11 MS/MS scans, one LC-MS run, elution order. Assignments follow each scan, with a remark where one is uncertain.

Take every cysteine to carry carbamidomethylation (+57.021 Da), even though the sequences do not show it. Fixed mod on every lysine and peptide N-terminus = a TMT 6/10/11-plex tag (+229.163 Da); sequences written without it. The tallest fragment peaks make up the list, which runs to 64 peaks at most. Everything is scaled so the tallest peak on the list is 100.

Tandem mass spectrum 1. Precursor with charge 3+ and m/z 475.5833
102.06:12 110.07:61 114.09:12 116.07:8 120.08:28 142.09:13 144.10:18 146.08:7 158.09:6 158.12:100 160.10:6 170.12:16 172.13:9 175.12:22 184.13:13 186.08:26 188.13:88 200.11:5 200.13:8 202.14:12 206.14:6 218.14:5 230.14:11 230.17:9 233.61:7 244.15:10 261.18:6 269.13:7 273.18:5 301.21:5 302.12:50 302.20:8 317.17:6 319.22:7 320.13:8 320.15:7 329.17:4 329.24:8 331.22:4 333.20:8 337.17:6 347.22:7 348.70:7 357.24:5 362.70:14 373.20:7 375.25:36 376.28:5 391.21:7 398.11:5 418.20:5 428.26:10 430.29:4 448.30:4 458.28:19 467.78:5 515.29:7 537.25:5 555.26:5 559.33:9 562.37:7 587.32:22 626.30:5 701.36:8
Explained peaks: 175.12 y1, 428.26 y4, 515.29 y5, 701.36 y7, 329.24 b1, 458.28 b2, 587.32 b3, 362.70 b4^2, 391.21 b5^2, 158.09 y1-NH3, 430.29 a2, 559.33 a3, 102.06 immonium E, 110.07 immonium H, 230.17 intact tag
Peptide: VEEHGESS[-18.0106]ALR (0.75); alternatively VEEHGES[-18.0106]SALR (0.10)
From protein: Obscurin (Obscn, A2AAJ9)
Taxon: Mus musculus

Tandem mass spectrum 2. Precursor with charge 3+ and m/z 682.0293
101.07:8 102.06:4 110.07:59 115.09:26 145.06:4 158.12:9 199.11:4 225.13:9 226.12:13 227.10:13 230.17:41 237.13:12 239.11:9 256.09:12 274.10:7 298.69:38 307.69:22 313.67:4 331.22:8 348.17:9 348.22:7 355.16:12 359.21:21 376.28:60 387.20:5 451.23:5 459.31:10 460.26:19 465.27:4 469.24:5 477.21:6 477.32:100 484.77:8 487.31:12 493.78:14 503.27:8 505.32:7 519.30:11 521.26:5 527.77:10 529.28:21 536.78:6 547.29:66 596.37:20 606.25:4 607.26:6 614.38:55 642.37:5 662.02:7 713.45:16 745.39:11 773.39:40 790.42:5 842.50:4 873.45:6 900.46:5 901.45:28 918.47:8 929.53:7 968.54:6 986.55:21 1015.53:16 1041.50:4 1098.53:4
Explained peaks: 376.28 y1, 477.32 y2, 614.38 y3, 307.69 y3^2, 713.45 y4, 842.50 y5, 929.53 y6, 465.27 y6^2, 986.55 y7, 493.78 y7^2, 359.21 b1, 460.26 b2, 547.29 b3, 773.39 b5, 459.31 y2-H2O, 596.37 y3-H2O, 298.69 y3-H2O^2, 348.22 y4-H2O^2, 968.54 y7-H2O, 484.77 y7-H2O^2, 529.28 b3-H2O, 1041.50 b7-NH3, 521.26 b7-NH3^2, 1098.53 b8-NH3, 331.22 a1, 519.30 a3, 745.39 a5, 145.06 internal GS, 199.11 internal PE-CO, 227.10 internal PE, 237.13 internal VH, 239.11 internal HT, 256.09 internal GSE-H2O, 274.10 internal GSE, 102.06 immonium E, 110.07 immonium H, 230.17 intact tag
Peptide: ETSPEQ[+0.9840]RGSEVHTK (0.85)
Mass error: +1.1 ppm
Intensity explained: 76%
From protein: Desmin (Des, P31001)
Taxon: Mus musculus

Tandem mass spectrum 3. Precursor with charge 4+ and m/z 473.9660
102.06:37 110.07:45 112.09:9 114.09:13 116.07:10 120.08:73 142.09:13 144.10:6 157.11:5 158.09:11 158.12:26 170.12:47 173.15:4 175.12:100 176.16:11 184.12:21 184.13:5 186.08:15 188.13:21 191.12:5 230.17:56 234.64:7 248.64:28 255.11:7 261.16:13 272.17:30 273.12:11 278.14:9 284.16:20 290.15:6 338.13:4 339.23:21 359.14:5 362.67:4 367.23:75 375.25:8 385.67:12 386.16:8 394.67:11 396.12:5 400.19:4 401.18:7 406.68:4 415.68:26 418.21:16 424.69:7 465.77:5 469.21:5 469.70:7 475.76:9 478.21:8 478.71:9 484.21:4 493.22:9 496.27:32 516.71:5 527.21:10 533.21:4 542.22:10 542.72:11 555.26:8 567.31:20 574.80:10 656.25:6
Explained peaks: 175.12 y1, 290.15 y2, 418.21 y3, 555.26 y4, 278.14 y4^2, 367.23 b1, 184.12 b1^2, 496.27 b2, 248.64 b2^2, 567.31 b3, 284.16 b3^2, 542.22 b7^2, 157.11 y1-H2O, 158.09 y1-NH3, 273.12 y2-NH3, 400.19 y3-H2O, 401.18 y3-NH3, 533.21 b7-H2O^2, 339.23 a1, 102.06 immonium E, 110.07 immonium H, 112.09 immonium R-NH3, 120.08 immonium F, 230.17 intact tag, 542.72 b7^2+i
Peptide: HEAFESDLAAHQDR and a calcium ion in place of two protons (+37.947 Da), position not fixed by the fragments (0.90)

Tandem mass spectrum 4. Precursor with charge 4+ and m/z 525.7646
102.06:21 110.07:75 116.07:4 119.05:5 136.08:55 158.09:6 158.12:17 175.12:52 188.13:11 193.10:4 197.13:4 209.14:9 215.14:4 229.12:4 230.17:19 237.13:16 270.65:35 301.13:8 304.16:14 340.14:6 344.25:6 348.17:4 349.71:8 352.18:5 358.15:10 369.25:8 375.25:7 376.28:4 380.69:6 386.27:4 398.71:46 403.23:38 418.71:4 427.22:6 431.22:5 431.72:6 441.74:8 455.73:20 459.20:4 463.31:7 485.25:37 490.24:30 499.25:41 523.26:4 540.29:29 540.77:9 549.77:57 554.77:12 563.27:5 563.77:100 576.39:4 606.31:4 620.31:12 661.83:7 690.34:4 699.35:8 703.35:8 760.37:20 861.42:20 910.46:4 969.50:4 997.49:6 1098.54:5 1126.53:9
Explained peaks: 175.12 y1, 304.16 y2, 403.23 y3, 540.29 y4, 270.65 y4^2, 703.35 y5, 352.18 y5^2, 760.37 y6, 380.69 y6^2, 861.42 y7, 431.22 y7^2, 386.27 b1, 398.71 b5^2, 427.22 b6^2, 910.46 b7, 455.73 b7^2, 997.49 b8, 499.25 b8^2, 1126.53 b9, 563.77 b9^2, 620.31 b10^2, 699.35 b12^2, 158.09 y1-NH3, 523.26 y4-NH3, 418.71 b6-NH3^2, 490.24 b8-H2O^2, 554.77 b9-H2O^2, 661.83 b11-H2O^2, 690.34 b12-H2O^2, 969.50 a8, 1098.54 a9, 197.13 internal IT-H2O, 209.14 internal HV-CO, 215.14 internal IT, 229.12 internal VE, 237.13 internal HV, 301.13 internal YH, 358.15 internal GYH, 459.20 internal TGYH, 102.06 immonium E, 110.07 immonium H, 136.08 immonium Y, 230.17 intact tag
Peptide: RPTD[-18.0106]DGGSEITGYHVER (0.40); alternatively RPTDD[-18.0106]GGSEITGYHVER (0.40); alternatively RPT[-18.0106]DDGGSEITGYHVER (0.10)
From protein: Titin (Ttn, A2ASS6)
Taxon: Mus musculus

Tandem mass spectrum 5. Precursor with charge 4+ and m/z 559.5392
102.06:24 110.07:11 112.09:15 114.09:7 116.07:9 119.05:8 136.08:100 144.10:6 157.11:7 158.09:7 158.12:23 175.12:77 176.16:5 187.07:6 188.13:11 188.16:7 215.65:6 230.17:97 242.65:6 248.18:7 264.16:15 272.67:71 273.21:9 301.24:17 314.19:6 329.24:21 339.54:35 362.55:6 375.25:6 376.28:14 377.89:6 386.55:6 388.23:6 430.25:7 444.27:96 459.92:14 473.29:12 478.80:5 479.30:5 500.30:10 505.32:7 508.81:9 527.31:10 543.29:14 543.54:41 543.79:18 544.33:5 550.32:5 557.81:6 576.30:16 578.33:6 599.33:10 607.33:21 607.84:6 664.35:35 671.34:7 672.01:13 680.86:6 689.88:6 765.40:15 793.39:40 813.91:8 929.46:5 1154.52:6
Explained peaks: 175.12 y1, 215.65 y3^2, 144.10 y3^3, 544.33 y4, 272.67 y4^2, 508.81 y6^2, 339.54 y6^3, 377.89 y7^3, 329.24 b1, 444.27 b2, 607.33 b3, 664.35 b4, 793.39 b5, 157.11 y1-H2O, 158.09 y1-NH3, 314.19 y2-NH3, 527.31 y4-NH3, 264.16 y4-NH3^2, 500.30 y6-NH3^2, 557.81 y7-NH3^2, 1154.52 b8-CH4SO, 301.24 a1, 765.40 a5, 543.29 prec-CH4SO^4, 187.07 internal GE, 473.29 internal DK, 102.06 immonium E, 112.09 immonium R-NH3, 136.08 immonium Y, 230.17 intact tag, 543.54 prec-CH4SO^4+i, 543.79 prec-CH4SO^4+2i
Peptide: VDYGEYM[+15.9949]DKN[+0.9840]NVRR at M+1 (0.90)
Intensity explained: 76%
From protein: Single-stranded DNA-binding protein, mitochondrial (Ssbp1, Q9CYR0)
Taxon: Mus musculus

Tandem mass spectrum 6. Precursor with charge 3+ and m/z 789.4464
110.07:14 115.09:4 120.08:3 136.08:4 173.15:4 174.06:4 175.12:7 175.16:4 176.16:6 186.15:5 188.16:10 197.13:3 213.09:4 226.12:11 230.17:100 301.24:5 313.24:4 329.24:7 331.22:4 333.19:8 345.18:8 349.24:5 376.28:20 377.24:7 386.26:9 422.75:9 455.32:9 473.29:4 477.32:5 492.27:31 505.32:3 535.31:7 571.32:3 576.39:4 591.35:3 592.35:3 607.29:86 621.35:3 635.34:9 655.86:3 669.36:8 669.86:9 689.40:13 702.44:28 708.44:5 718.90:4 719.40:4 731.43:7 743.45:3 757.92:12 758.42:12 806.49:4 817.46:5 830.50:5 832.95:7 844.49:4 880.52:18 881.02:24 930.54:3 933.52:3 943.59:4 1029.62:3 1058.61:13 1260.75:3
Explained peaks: no assignments
Peptide: no peptide assigned

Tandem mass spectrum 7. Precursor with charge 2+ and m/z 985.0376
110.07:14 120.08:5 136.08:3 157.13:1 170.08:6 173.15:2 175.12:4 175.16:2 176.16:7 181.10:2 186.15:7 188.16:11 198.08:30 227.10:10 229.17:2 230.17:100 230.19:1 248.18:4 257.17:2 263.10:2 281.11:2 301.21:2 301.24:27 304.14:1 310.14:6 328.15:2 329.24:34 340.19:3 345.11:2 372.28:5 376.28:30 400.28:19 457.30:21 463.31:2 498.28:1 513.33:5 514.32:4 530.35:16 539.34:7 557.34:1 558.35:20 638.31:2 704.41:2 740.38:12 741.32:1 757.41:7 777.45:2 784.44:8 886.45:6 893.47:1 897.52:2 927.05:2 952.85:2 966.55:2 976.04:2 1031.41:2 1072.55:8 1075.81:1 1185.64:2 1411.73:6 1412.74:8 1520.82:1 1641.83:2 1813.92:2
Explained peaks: 376.28 y1, 539.34 y2, 757.41 y3, 886.45 y4, 1072.55 y6, 1185.64 y7, 1411.73 y9, 329.24 b1, 400.28 b2, 457.30 b3, 558.35 b4, 784.44 b6, 897.52 b7, 740.38 y3-NH3, 966.55 b8-H2O, 1412.74 b11-H2O, 301.24 a1, 372.28 a2, 530.35 a4, 976.04 prec-H2O^2, 227.10 internal PE, 310.14 internal TPE-H2O, 328.15 internal TPE, 340.19 internal PEL, 136.08 immonium Y, 230.17 intact tag
Peptide: VAGTPELSVEW[+31.9898]YK (0.90)
Mass error: -0.2 ppm
Intensity explained: 72%
From protein: Titin (Ttn, A2ASS6)
Taxon: Mus musculus

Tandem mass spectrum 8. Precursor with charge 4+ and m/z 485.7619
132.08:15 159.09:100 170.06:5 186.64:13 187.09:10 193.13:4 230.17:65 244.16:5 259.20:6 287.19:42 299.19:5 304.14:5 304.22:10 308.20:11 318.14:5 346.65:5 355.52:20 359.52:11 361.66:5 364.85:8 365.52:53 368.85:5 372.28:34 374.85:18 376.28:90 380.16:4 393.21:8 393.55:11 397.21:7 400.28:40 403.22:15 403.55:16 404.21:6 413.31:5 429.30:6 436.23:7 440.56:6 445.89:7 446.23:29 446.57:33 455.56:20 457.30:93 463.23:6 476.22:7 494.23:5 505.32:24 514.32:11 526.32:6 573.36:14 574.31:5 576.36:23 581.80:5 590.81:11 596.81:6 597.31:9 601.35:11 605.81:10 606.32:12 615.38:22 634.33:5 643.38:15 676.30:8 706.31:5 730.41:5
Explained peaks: 376.28 y1, 505.32 y2, 576.36 y3, 605.81 y9^2, 287.19 b1, 400.28 b2, 457.30 b3, 643.38 b4, 730.41 b5, 244.16 y2-H2O^2, 463.23 y6-H2O^2, 596.81 y9-H2O^2, 259.20 a1, 372.28 a2, 429.30 a3, 615.38 a4, 159.09 immonium W, 230.17 intact tag, 597.31 y9-H2O^2+i, 606.32 y9^2+i
Peptide: GIGWSPLGSLEAEK with a calcium ion in place of two protons (+37.947 Da) (unlocalised) (0.90)
From protein: Nebulin (Neb, A0A571BF58)
Taxon: Mus musculus

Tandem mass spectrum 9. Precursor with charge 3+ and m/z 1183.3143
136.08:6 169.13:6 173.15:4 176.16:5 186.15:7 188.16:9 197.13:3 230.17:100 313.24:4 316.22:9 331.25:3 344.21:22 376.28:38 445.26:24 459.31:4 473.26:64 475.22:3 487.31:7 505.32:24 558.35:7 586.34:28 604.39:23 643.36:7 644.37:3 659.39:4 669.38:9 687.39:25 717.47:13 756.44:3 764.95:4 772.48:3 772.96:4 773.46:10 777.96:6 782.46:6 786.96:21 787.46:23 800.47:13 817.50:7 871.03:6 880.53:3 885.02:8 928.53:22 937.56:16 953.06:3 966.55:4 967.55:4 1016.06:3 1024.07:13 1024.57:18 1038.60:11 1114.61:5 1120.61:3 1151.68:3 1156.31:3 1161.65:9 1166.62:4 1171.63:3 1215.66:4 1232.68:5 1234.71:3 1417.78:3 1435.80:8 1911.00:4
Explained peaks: 376.28 y1, 505.32 y2, 604.39 y3, 717.47 y4, 880.53 y5, 937.56 y6, 1038.60 y7, 1151.68 y8, 344.21 b1, 473.26 b2, 586.34 b3, 687.39 b4, 800.47 b5, 928.53 b6, 1114.61 b7, 1215.66 b8, 786.96 b9^2, 885.02 b11^2, 966.55 b12^2, 1024.07 b13^2, 487.31 y2-H2O, 1435.80 y12-CH4SO, 669.38 b4-H2O, 782.46 b5-H2O, 777.96 b9-H2O^2, 316.22 a1, 445.26 a2, 558.35 a3, 659.39 a4, 772.48 a5, 169.13 internal PV-CO, 197.13 internal PV, 459.31 internal TK, 475.22 internal PVYD, 136.08 immonium Y, 230.17 intact tag, 787.46 b9^2+i, 1024.57 b13^2+i
Peptide: NEITLQWTKPVYDGGSM[+15.9949]ITGYIVEK at M+2 (0.99)
Intensity explained: 84%
From protein: Titin (Ttn, A2ASS6)
Taxon: Mus musculus

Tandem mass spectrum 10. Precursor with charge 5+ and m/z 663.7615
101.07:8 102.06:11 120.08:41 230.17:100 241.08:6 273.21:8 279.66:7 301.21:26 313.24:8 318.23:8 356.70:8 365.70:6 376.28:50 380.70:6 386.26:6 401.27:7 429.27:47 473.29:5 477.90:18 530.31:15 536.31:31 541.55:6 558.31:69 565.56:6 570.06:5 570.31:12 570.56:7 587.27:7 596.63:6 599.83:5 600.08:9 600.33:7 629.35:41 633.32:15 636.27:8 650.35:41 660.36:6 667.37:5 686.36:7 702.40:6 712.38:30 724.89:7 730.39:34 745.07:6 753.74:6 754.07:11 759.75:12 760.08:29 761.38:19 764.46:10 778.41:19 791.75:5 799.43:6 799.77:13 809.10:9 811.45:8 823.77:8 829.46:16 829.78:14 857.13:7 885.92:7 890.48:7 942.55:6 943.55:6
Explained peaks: 376.28 y1, 536.31 y2, 650.35 y3, 778.41 y4, 791.75 y15^3, 301.21 b1, 429.27 b2, 558.31 b3, 629.35 b4, 730.39 b5, 829.46 b6, 942.55 b7, 764.46 b10^2, 633.32 y3-NH3, 761.38 y4-NH3, 885.92 y12-NH3^2, 712.38 b5-H2O, 811.45 b6-H2O, 273.21 a1, 401.27 a2, 530.31 a3, 702.40 a5, 660.36 prec-NH3^5, 473.29 internal KD, 101.07 immonium Q, 102.06 immonium E, 120.08 immonium F, 230.17 intact tag, 943.55 b7+i
Peptide: AQEATVLLKDNLELQNFLQNCK and a calcium ion in place of two protons (+37.947 Da), position not fixed by the fragments (0.90)
From protein: Spectrin beta chain, erythrocytic (Sptb, P15508)
Taxon: Mus musculus

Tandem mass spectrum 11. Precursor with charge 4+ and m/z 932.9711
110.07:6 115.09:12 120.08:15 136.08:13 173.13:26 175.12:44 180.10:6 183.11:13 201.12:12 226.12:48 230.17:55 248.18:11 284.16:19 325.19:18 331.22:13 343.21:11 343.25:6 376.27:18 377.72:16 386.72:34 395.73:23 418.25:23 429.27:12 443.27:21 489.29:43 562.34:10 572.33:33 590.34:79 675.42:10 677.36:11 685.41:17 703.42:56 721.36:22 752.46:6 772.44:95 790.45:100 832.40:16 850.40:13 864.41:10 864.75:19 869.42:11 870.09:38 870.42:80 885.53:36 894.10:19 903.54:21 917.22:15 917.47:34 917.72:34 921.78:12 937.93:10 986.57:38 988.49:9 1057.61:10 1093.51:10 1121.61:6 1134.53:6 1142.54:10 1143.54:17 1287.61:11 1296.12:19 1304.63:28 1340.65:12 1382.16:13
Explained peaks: 175.12 y1, 721.36 y7, 850.40 y8, 1142.54 y20^2, 1304.63 y23^2, 331.22 b1, 418.25 b2, 489.29 b3, 590.34 b4, 703.42 b5, 790.45 b6, 903.54 b7, 1121.61 b9, 832.40 y8-H2O, 1296.12 y23-NH3^2, 572.33 b4-H2O, 685.41 b5-H2O, 772.44 b6-H2O, 885.53 b7-H2O, 986.57 b8-CH4SO, 1057.61 b9-CH4SO, 562.34 a4, 675.42 a5, 173.13 internal LS-CO, 183.11 internal LS-H2O, 201.12 internal LS, 226.12 internal PQ, 325.19 internal PQV, 120.08 immonium F, 230.17 intact tag
Peptide: TSATLSIM[+15.9949]APQVVFQQPLQNLQAEEGSMASLR, carrying a potassium ion in place of a proton (+37.956 Da) at an undetermined site (0.40)

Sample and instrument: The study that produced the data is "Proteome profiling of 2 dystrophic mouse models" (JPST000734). Species sampled: Mus musculus. The peptides result from digestion with trypsin. The spectra come from Q Exactive, and fragmentation was by HCD.